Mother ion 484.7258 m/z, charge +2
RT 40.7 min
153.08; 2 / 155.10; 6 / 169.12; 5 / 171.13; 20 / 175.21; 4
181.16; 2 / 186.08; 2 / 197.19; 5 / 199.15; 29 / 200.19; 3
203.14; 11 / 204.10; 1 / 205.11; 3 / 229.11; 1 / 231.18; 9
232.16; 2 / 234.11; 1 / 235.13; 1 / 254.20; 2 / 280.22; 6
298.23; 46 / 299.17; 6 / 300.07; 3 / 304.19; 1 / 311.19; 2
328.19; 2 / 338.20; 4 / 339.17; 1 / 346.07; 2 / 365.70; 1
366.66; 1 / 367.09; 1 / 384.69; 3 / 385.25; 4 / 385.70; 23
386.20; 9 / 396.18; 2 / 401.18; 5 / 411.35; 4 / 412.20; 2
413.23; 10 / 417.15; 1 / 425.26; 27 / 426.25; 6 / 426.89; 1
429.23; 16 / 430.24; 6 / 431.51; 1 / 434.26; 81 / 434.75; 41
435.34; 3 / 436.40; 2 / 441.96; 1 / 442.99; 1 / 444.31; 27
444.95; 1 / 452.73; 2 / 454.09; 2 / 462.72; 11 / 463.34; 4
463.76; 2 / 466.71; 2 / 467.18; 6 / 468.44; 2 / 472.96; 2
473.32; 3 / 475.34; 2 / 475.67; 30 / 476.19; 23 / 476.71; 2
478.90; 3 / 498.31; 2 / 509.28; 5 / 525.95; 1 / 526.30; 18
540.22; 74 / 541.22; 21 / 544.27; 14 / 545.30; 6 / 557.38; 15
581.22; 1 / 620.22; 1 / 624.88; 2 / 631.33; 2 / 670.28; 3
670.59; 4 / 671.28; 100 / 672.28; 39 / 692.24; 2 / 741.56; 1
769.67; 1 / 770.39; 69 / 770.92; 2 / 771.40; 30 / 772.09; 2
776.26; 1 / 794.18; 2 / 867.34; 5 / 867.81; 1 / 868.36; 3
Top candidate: TPVMDSYR - almost certain, 99%
Modifications: none
Chemical formula: C41H65N11O14S
Calculated monoisotopic mass: 967.4433 Da
Error: -6.5 ppm
Matched intensity: 65%
Bond coverage: 7 of 7
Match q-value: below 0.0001
Protein match: phosphoglycerate mutase (2,3-diphosphoglycerate-independent) (AB1Y20_001712, A0AB34KCV0)
Residues: 29-36
Residues whose order the peaks leave open: none
Interpreted peaks: {"171.13": "a2+", "175.21": "y1+", "181.16": "b2-H2O+", "199.15": "b2+", "280.22": "b3-H2O+", "298.23": "b3+", "338.20": "y2+", "385.70": "y6++", "425.26": "y3+", "426.25": "y3+ isotope", "429.23": "b4+", "430.24": "b4+ isotope", "434.26": "y7++", "475.67": "parent-H2O++", "526.30": "b5-H2O+", "540.22": "y4+", "541.22": "y4+ isotope", "544.27": "b5+", "545.30": "b5+ isotope", "671.28": "y5+", "672.28": "y5+ isotope", "770.39": "y6+", "867.34": "y7+"}

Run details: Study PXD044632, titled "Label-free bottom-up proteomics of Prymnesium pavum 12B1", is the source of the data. Source species: Prymnesium parvum. Experimental condition: strain: 12B1; material: lyophilized cell pellet; extract: tryptic peptides (urea/SDS lysate). The digest was prepared with trypsin. Measured on Orbitrap Fusion (CID). Low-resolution MS/MS; allow 0.5 m/z on fragment masses.